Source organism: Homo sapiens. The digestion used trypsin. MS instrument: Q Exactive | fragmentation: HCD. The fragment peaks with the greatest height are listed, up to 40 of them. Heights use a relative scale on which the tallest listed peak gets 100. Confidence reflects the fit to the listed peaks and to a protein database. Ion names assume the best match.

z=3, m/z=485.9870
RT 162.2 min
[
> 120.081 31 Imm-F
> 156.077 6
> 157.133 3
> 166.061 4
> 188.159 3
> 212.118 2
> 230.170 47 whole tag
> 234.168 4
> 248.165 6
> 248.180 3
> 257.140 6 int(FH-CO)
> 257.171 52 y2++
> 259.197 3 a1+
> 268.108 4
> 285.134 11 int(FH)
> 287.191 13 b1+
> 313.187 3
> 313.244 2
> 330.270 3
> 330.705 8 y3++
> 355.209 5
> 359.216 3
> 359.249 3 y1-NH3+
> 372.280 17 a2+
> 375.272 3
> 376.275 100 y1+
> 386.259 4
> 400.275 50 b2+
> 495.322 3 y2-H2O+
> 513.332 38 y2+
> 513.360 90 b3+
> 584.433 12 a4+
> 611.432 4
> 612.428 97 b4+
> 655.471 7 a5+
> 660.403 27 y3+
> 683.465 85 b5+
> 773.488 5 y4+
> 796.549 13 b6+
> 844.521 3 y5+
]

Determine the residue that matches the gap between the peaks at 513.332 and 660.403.
The interval measures 147.071 and matches phenylalanine (F), residue mass 147.068.

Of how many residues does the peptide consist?
9 residues.

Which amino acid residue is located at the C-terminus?
Lysine [K].

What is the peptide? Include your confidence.
[TMT6plex]-GLLVAIFHK[TMT6plex]
Confidence in the match: almost certain, 99%
Other contenders: nothing close

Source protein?
Protein S100-A6 (S100A6, P06703), residues 10 to 18.